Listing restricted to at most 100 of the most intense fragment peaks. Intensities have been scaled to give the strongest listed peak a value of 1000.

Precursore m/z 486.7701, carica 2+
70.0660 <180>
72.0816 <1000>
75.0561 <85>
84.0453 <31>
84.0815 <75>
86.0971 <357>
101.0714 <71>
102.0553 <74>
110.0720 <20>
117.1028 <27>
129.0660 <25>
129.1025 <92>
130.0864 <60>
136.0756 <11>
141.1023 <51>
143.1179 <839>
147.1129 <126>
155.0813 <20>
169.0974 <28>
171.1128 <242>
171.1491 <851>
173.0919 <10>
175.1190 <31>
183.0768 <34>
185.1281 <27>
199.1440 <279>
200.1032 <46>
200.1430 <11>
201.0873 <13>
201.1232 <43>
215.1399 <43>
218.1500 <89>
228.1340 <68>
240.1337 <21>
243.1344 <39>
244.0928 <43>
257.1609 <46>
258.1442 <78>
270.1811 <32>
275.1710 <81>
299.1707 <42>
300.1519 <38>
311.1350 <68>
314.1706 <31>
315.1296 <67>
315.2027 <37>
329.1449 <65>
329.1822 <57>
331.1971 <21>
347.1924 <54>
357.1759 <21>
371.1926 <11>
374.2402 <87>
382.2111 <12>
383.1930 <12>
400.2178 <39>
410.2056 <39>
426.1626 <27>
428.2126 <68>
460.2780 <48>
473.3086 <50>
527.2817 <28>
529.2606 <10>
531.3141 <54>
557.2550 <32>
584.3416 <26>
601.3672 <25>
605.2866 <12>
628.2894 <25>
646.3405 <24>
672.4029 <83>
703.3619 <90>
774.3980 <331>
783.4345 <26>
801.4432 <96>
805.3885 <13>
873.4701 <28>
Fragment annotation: 147.11 -> y1; 218.15 -> y2; 347.19 -> y3; 460.28 -> y4; 531.31 -> y5; 646.34 -> y6; 703.36 -> y7; 774.40 -> y8; 873.47 -> y9; 199.14 -> b2; 270.18 -> b3; 129.10 -> y1-H2O; 130.09 -> y1-NH3; 201.12 -> y2-NH3; 329.18 -> y3-H2O; 171.15 -> a2; 101.07 -> internal-AG-CO; 129.07 -> internal-AG; 173.09 -> internal-EA-CO; 183.08 -> internal-EA-H2O; 185.13 -> internal-AL; 201.09 -> internal-EA; 215.14 -> internal-LE-CO; 228.13 -> internal-VAG; 243.13 -> internal-LE; 244.09 -> internal-AGD; 314.17 -> internal-ALE; 315.13 -> internal-AGDA; 357.18 -> internal-GDAL; 72.08 -> imm(V); 84.05 -> imm(E-H2O); 84.08 -> imm(K-NH3); 86.10 -> imm(L/I); 102.06 -> imm(E)
Sequence: VVAGDALEAK [99%]
Calculated mass: 971.5288 Da
Precursor error: -3.2 ppm
Bond coverage: 9 of 9
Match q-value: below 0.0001
Species: Myxococcus xanthus
Neutral mass: 971.526 Da
Residues whose order the peaks leave open: none
Likely interfering peptide: GIEAQVVQK [z=2] - 171.11 -> b2; 275.17 -> y2; 371.19 -> b4; 374.24 -> y3; 473.31 -> y4; 601.37 -> y5; 672.40 -> y6; 801.44 -> y7

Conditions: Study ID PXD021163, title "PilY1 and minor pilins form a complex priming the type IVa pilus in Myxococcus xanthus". This sample is of Myxococcus xanthus DK 1622 origin. Proteolysis: trypsin. Acquired on Q Exactive.